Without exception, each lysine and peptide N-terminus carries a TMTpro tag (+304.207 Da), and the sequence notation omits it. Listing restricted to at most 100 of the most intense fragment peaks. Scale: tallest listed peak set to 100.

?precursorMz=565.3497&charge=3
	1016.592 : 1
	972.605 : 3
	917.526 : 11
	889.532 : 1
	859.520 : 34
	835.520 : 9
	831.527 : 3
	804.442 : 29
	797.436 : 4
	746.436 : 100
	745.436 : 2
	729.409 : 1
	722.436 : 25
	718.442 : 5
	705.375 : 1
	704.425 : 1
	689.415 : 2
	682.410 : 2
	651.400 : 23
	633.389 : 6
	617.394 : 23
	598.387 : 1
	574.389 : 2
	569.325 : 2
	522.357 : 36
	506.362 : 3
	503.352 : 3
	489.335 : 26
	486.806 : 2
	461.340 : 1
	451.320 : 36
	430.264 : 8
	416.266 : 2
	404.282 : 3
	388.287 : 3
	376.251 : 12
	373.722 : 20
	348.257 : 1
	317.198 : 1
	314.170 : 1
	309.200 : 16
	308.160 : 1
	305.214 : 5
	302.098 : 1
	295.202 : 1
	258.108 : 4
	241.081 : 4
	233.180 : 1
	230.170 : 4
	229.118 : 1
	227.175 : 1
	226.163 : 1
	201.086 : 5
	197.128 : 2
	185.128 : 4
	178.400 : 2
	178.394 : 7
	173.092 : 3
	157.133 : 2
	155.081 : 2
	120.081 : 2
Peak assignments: [(746.436, "b4+"), (522.357, "y2+"), (451.320, "y1+"), (859.520, "b5+"), (489.335, "b2+"), (722.436, "y4+"), (617.394, "b3+"), (651.400, "y3+"), (376.251, "b1+"), (835.520, "y5+"), (633.389, "y3-H2O+"), (201.086, "internal AE"), (305.214, "tag ion"), (718.442, "a4+"), (258.108, "internal QE"), (185.128, "internal LA"), (972.605, "b6+"), (831.527, "a5+"), (173.092, "internal AE-CO"), (157.133, "internal LA-CO"), (226.163, "y1++"), (314.170, "internal LAE"), (729.409, "b4-NH3+"), (704.425, "y4-H2O+"), (227.175, "internal IL"), (317.198, "y3-H2O++"), (461.340, "a2+"), (348.257, "a1+")]
Possible identities:
#1 AIQEILAEAK (secure, 99%)
Mods: only the fixed ones | Formula: C64[13C]14H134N14[15N]4O22 | Theoretical neutral mass: 1693.0271 Da | Explained intensity: 72% | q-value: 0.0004 | From protein: Probable oxidoreductase ENV9 (ENV9, Q08651) | Position in protein: 56-65 | Observed mass: 1693.027 Da | Order not shown by the fragments: none

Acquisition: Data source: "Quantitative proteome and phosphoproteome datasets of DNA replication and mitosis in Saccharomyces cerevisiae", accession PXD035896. Material from Saccharomyces cerevisiae was analysed. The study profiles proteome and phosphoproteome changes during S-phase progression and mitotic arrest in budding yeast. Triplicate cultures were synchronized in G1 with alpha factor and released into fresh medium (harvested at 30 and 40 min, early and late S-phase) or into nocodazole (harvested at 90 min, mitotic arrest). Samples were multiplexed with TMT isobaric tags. Conditions of this sample: strain: W303; material: cells; genotype: wild type; medium: YEPD (yeast extract, peptone, glucose); method: TMT isobaric labelling. The proteins underwent trypsin digestion. Fragmentation = HCD.